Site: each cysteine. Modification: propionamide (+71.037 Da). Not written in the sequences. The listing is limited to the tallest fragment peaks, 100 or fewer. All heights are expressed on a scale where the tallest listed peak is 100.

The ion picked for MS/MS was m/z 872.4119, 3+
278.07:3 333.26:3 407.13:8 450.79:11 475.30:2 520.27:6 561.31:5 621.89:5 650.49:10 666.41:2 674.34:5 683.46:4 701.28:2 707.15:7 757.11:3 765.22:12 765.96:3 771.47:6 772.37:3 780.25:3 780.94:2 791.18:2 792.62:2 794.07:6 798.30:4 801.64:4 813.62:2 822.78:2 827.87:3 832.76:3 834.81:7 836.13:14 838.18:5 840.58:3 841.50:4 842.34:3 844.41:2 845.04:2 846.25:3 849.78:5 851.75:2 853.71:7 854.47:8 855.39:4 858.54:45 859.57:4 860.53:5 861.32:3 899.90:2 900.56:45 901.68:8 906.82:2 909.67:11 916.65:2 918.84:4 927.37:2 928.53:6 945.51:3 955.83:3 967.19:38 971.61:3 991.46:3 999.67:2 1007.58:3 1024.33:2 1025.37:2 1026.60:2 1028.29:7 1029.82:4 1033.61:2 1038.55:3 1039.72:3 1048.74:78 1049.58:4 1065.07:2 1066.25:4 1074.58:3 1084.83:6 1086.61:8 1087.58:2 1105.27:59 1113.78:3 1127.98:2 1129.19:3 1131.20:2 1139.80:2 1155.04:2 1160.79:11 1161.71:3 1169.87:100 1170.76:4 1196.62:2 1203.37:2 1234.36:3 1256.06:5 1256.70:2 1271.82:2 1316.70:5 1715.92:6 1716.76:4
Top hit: NYELYDFEELGRGEPEIIDTGR 0.99
Mods: none
Molecular formula: C115H171N29O41
Mass error: -1.9 ppm
Explained intensity: 70%
Cleavages seen: 15 of 21
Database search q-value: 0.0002
Neutral mass: 2614.214 Da
Peak identities:
  333.26 y3
  407.13 b3
  450.79 y8++
  520.27 b4
  561.31 y5
  621.89 y11++
  650.49 y12++
  674.34 y6
  683.46 b5
  765.22 b12++
  771.47 y14++
  794.07 b13++
  798.30 b6
  836.13 y15++
  858.54 b14++
  900.56 y8
  901.68 y8 M+1
  909.67 y16++
  945.51 b7
  967.19 y17++
  971.61 b16++
  1048.74 y18++
  1074.58 b8
  1086.61 y10
  1087.58 y10 M+1
  1105.27 y19++
  1160.79 y20-H2O++
  1169.87 y20++
  1316.70 b10
  1715.92 b14
  1716.76 b14 M+1

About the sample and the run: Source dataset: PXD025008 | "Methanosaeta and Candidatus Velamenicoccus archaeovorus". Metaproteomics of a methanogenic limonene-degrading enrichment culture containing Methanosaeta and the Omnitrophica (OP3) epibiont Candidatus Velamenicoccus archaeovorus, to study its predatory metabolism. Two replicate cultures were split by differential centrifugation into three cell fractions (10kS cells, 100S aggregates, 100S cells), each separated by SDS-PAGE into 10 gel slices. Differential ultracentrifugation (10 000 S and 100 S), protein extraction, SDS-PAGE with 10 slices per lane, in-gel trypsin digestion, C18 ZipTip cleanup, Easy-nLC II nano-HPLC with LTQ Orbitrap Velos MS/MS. Experimental condition: run type: fraction series; organism: Methanosaeta and Candidatus Velamenicoccus archaeovorus (enrichment culture); material: cells; medium: methanogenic medium with limonene as carbon source; extract: 10 000 S pellet (10kS cells); fraction: gel slice 02. The proteins had been digested by trypsin. Data were collected with CID fragmentation on LTQ Orbitrap Velos. Fragment m/z values are accurate only to about 0.5.